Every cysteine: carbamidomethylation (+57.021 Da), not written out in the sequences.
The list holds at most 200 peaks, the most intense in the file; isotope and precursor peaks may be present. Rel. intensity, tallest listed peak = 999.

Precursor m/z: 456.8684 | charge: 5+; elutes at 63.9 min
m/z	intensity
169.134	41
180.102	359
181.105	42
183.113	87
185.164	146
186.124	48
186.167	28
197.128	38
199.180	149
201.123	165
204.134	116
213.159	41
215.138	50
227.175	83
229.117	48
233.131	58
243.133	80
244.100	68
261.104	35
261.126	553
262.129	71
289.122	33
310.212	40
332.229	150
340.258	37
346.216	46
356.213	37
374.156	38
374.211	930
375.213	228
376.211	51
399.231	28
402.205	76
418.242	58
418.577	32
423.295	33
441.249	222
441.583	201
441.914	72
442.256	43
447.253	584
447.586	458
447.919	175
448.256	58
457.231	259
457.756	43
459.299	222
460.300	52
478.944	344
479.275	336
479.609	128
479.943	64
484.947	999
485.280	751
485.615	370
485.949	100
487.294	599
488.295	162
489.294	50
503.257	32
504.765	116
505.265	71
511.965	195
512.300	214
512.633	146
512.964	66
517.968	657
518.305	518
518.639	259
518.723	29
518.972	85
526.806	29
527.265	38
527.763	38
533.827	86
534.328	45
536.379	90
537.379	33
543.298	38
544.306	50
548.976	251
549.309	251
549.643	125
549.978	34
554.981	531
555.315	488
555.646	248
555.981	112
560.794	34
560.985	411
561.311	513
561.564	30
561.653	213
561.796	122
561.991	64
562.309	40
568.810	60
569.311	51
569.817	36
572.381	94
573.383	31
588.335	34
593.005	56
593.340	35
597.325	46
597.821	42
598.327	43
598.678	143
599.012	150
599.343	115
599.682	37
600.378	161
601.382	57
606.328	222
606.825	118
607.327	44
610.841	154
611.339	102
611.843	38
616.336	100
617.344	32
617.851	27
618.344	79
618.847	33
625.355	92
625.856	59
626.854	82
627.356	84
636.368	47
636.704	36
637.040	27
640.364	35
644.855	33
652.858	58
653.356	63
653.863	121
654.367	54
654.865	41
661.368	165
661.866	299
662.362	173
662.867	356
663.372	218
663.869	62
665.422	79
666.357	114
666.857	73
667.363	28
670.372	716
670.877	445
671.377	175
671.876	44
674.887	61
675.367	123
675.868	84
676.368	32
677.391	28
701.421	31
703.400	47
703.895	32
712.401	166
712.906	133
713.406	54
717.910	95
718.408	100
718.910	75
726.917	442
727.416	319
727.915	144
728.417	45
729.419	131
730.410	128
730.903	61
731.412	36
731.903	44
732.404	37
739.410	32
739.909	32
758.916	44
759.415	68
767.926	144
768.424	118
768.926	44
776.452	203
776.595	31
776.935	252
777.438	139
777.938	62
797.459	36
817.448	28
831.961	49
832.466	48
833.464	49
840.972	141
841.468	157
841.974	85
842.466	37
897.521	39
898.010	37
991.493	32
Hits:
1) LM[+15.9949]LLLEVISGERLPRPDKGK (near certain, 99%)
Molecular formula: C101H178N28O29S; Calculated mass: 2279.3035 Da; Precursor error: +0.9 ppm; Explained intensity: 55%; Backbone bonds with an ion: 14 of 19; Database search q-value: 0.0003; Measured neutral mass: 2279.306 Da; Residues whose order the peaks leave open: L1-M2, G10-E11, R12-L13, P14-R15, G19-K20
Ion assignments: y13(3+) (484.947), b3 (374.211), y13(3+) M+1 (485.280), y12(2+) (670.372), y14(3+) (517.968), b4 (487.294), y4 (447.253), b2 (261.126), y14(3+) M+1 (518.305), y12(2+) M+1 (670.877), y13(2+) (726.917), y15(3+) (560.985), y13(3+) M+2 (485.615), y13(2+) M+1 (727.416), y12-NH3(2+) (661.866), y14(3+) M+2 (518.639), b3 M+1 (375.213), a4 (459.299), y14(2+) (776.452), y12(2+) M+2 (671.377), y12-NH3(2+) M+1 (662.362), y12-H2O(2+) (661.368), internal IS (201.123), b4 M+1 (488.295), b5 (600.378), y15(2+) M+1 (841.468), y3 (332.229), y16(3+) M+1 (599.012), internal LL-CO (199.180), internal VI-CO (185.164), y13(2+) M+2 (727.915), y16(3+) (598.678), y15(2+) (840.972), b6 (729.419), y2 (204.134), y16(3+) M+2 (599.343), y13-NH3(2+) (718.408), y13(3+) M+3 (485.949), y13-H2O(2+) (717.910), a5 (572.381), b5-CH4SO (536.379), internal IS-H2O (183.113), y9(2+) (533.827), y14(3+) M+3 (518.972), y15(2+) M+2 (841.974), y11(2+) M+1 (627.356), internal LL (227.175), y11(2+) (626.854), internal LE (243.133), b6-CH4SO (665.422), y11-NH3(2+) (618.344), y13-NH3(2+) M+1 (718.910), b2 M+1 (262.129), y11(3+) (418.242), y4 M+1 (448.256), a2 (233.131), b5 M+1 (601.382), a4 M+1 (460.300), b4 M+2 (489.294), internal LE-CO (215.138), y5 (544.306), y15-H2O(2+) (831.961), internal EV (229.117), y15-H2O(2+) M+1 (832.466), y2-H2O (186.124), y17(3+) (636.368), a3 (346.216), y13(2+) M+3 (728.417), y9(2+) M+1 (534.328), y12(2+) M+3 (671.876), internal VI (213.159), b3-CH4SO (310.212), y16(2+) (897.521), b2-CH4SO (197.128), y16(3+) M+3 (599.682), internal LLL (340.258), y17(3+) M+1 (636.704), y7 (797.459), y11-NH3(2+) M+1 (618.847), b4-CH4SO (423.295), b5-CH4SO M+1 (537.379), y11(3+) M+1 (418.577), a5 M+1 (573.383), a6 (701.421), y7(2+) (399.231), internal VI-CO M+1 (186.167), y17(3+) M+2 (637.040)

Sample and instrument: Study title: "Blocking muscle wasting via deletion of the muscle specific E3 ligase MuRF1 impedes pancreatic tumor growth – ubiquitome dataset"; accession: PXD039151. This one is from Mus musculus. Tibialis anterior muscles pooled per group (3-6 mice), proteins extracted and trypsin digested, diGly (K-ε-GG) peptides enriched with the PTMScan Ubiquitin Remnant Motif kit, LC-MS/MS on Orbitrap Fusion Lumos. Digestion: trypsin. Which instrument and fragmentation? Orbitrap Fusion Lumos and HCD.